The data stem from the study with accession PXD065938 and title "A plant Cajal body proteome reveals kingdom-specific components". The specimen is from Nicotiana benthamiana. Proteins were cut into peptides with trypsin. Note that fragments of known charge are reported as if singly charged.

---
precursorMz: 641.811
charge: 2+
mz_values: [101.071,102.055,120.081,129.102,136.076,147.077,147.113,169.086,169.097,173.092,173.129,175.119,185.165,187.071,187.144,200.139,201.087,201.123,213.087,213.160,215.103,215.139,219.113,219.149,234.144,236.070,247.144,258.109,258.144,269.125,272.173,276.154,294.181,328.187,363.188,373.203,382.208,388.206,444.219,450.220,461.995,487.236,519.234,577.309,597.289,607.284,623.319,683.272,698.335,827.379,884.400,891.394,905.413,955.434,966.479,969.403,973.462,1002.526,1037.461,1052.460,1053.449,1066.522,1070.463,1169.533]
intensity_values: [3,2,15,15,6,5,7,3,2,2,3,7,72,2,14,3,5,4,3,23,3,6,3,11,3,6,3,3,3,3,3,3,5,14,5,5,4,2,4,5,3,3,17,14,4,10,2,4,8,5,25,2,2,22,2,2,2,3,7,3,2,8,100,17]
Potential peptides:
#1 IVDAGETFSSEK | near certain
Elemental formula: C55H87N13O22 | Matched intensity: 64% | Cleavages seen: 11 of 11 | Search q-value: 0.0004 | Measured neutral mass: 1281.607 Da
Fragment matches: y10 (1070.463), a2 (185.165), y8 (884.400), b2 (213.160), y9 (955.434), y11 (1169.533), y1-H2O (129.102), immonium F (120.081), b3 (328.187), y6 (698.335), y1 (147.113), y3 (363.188), y4 (450.220), y7 (827.379), y5 (597.289), int VD (215.103), y10-H2O (1052.460), int AGE (258.109), y2-H2O (258.144), y2 (276.154), int DA (187.071), immonium E (102.055)